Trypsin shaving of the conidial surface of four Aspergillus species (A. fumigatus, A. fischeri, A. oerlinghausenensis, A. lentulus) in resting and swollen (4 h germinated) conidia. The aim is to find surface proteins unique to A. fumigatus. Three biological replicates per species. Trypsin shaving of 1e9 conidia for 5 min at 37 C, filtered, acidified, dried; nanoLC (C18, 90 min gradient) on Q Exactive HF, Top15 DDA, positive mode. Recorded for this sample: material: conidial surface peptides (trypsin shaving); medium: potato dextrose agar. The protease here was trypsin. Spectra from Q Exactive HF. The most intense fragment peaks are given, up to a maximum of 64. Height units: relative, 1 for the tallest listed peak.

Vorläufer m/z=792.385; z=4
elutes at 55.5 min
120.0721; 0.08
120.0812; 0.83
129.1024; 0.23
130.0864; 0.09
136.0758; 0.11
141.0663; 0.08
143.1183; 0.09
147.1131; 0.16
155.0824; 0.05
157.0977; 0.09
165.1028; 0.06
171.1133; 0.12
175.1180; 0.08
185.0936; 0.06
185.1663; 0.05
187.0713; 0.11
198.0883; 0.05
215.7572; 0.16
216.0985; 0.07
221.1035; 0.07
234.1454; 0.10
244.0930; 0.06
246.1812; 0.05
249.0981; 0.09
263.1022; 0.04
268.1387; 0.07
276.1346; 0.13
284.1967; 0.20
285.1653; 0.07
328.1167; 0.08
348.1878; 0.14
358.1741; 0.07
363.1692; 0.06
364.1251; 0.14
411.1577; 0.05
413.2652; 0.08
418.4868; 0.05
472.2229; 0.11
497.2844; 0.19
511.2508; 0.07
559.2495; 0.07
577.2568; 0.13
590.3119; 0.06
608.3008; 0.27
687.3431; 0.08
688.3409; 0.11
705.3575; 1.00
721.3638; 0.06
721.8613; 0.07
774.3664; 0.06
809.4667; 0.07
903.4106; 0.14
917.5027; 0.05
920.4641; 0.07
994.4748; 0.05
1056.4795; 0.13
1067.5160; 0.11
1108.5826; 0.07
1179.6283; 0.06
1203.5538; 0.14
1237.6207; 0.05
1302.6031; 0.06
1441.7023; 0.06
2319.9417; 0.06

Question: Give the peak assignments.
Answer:
147.1131  y1
234.1454  y2
348.1878  y3
511.2508  y4
608.3008  y5
705.3575  y6
920.4641  y8
1067.5160  y9
1237.6207  y11
994.4748  y19^2+
285.1653  b2
413.2652  b3
809.4667  b7
1108.5826  b11
1179.6283  b12
590.3119  b12^2+
1441.7023  b14
721.3638  b14^2+
129.1024  y1-18
130.0864  y1-17
687.3431  y6-18
688.3409  y6-17
774.3664  y7-18
903.4106  y8-17
1056.4795  y21-18^2+
268.1387  b2-17
143.1183  int. GI-28
155.0824  int. PG
157.0977  int. SP-28
171.1133  int. GI
185.0936  int. SP
187.0713  int. EG
198.0883  int. QS-18
216.0985  int. QS
244.0930  int. EGG
263.1022  int. FD
276.1346  int. FQ
358.1741  int. PPY
363.1692  int. FQS
472.2229  int. PPYN
559.2495  int. PPYNS
120.0812  immonium F
136.0758  immonium Y
721.8613  b14^2+ isotope

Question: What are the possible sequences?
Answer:
1. QRKPGIEGGNAAFDSGGEGTGLFQSPPYNSK (secure, 99%)